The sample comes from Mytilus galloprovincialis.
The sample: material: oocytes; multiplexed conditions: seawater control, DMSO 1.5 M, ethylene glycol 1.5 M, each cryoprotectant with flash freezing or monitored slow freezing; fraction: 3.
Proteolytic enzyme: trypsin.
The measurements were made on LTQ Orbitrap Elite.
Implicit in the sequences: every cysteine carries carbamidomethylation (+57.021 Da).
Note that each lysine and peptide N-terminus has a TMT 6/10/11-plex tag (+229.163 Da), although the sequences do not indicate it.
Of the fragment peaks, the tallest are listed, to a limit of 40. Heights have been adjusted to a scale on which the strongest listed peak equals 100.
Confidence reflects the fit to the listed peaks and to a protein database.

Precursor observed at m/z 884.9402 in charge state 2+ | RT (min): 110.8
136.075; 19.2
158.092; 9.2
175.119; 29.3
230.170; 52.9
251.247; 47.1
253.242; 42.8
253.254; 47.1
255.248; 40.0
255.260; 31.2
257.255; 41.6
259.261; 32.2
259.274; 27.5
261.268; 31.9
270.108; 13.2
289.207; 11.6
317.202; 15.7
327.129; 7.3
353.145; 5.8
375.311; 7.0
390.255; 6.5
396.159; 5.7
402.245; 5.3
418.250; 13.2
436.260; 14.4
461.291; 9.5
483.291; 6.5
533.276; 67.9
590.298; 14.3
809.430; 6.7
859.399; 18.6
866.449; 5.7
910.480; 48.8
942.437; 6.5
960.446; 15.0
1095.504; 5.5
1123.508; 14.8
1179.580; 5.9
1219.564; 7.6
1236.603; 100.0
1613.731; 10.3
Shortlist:
1) STN(deam)GPGDTYMLQVR - confident, 99%
Elemental formula: C72[13C]4H122N19[15N]O26S
Matched intensity: 54%
Stretches of unproven order: P5-D7, M10-L11, Q12-V13
Annotated peaks: 136.075 (Imm-Y), 158.092 (y(1)-NH3), 175.119 (y(1)), 230.170 (cleaved tag), 270.108 (int N(deam)GP), 289.207 (a(1)), 317.202 (b(1)), 327.129 (int N(deam)GPG), 390.255 (a(2)), 396.159 (int TYM), 402.245 (y(3)), 418.250 (b(2)), 533.276 (b(3)), 590.298 (b(4)), 809.430 (y(6)), 859.399 (b(7)), 910.480 (y(7)), 942.437 (b(8)-H2O), 960.446 (b(8)), 1123.508 (b(9)), 1179.580 (y(10)), 1236.603 (y(11))